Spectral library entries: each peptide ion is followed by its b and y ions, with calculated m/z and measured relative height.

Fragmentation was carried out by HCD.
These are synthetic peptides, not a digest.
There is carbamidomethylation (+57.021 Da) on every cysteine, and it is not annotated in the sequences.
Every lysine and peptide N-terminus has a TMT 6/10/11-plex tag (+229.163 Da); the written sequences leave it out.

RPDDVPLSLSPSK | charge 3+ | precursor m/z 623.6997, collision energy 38
280.684 37 y3 2+
299.679 26 b3 2+
324.200 6 y4 2+
357.193 100 b4 2+
376.276 28 y1
386.271 8 b1
406.727 25 b5 2+
455.253 52 b6 2+
463.308 44 y2
511.795 30 b7 2+
555.311 42 b8 2+
560.361 99 y3
598.351 10 b3
611.853 9 b9 2+
647.393 45 y4
655.369 7 b10 2+
713.378 26 b4
760.477 8 y5
812.446 10 b5
847.509 11 y6
960.593 2 y7
1022.583 3 b7
1057.646 2 y8
1109.615 7 b8
1156.714 1 y9
1222.699 1 b9
1309.731 1 b10

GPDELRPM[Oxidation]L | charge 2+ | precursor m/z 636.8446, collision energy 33
279.137 8 y2
287.192 26 b1
376.190 54 y3
449.253 74 b6 2+
497.780 7 b7 2+
499.271 100 b3
571.297 11 b8 2+
628.314 91 b4
645.375 44 y5
741.398 18 b5
774.418 43 y6
897.499 8 b6
986.498 7 y8

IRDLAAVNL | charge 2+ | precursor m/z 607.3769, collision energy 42
132.102 13 y1
246.145 23 y2
343.254 13 b1
364.237 19 b4 2+
399.755 64 b5 2+
435.274 100 b6 2+
484.808 29 b7 2+
499.355 8 b2
541.830 19 b8 2+
614.382 17 b3
727.466 8 b4
798.503 39 b5
869.541 63 b6
968.609 10 b7
1082.652 5 b8

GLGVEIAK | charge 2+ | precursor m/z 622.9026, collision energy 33
287.192 47 b1
376.276 65 y1
400.276 63 b2
447.313 71 y2
457.297 42 b3
556.366 60 b4
560.397 67 y3
685.408 100 b5
689.440 85 y4
788.508 25 y5
798.492 56 b6
845.529 75 y6
869.529 44 b7
958.613 26 y7

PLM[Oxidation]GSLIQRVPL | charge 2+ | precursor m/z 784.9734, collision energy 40
229.155 100 y2
327.223 10 b1
328.223 6 y3
440.307 61 b2
484.324 14 y4
587.342 8 b3
612.383 14 y5
621.366 19 b9 2+
621.866 4 y11 2+
644.364 3 b4
719.426 2 b11 2+
725.467 11 y6
731.396 13 b5
838.551 14 y7
844.480 22 b6
925.583 8 y8
957.564 11 b7
982.604 37 y9
1085.623 3 b8

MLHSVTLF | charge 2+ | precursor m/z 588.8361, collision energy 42
166.086 6 y1
279.170 5 y2
349.696 81 b4 2+
361.211 37 b1
399.231 3 b5 2+
449.755 2 b6 2+
474.295 100 b2
611.354 27 b3
698.386 17 b4
797.454 2 b5

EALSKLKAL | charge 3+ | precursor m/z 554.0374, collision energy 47
132.102 4 y1
359.213 100 b1
430.250 83 b2
494.316 28 b5 2+
543.334 62 b3
550.858 14 b6 2+
559.389 25 y6 2+
560.397 55 y3
615.931 5 y7 2+
630.366 30 b4
651.450 20 y8 2+
673.481 25 y4
1117.771 12 y6

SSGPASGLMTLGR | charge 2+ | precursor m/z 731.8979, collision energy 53
175.119 82 y1
232.140 22 y2
317.202 56 b1
345.224 14 y3
404.234 45 b2
446.272 9 y4
461.256 100 b3
558.308 5 b4
577.313 6 y5
629.346 36 b5
716.378 34 b6
747.418 4 y7
773.399 79 b7
834.450 5 y8
886.483 10 b8

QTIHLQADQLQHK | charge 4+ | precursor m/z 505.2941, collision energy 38
257.171 40 y2 2+
321.200 2 y3 2+
355.213 71 b4 2+
358.229 14 b1
376.276 94 y1
377.742 4 y4 2+
411.755 20 b5 2+
441.772 7 y5 2+
459.276 52 b2
475.785 45 b6 2+
482.939 4 y10 3+
499.285 6 y6 2+
511.303 25 b7 2+
513.335 100 y2
534.804 15 y7 2+
568.817 85 b8 2+
572.361 82 b3
598.833 10 y8 2+
632.846 48 b9 2+
641.393 21 y3
655.375 13 y9 2+
689.388 7 b10 2+
709.419 30 b4
723.904 4 y10 2+
753.417 2 b11 2+
754.477 5 y4
822.503 8 b5
997.563 1 y6
1068.600 1 y7
1136.626 1 b8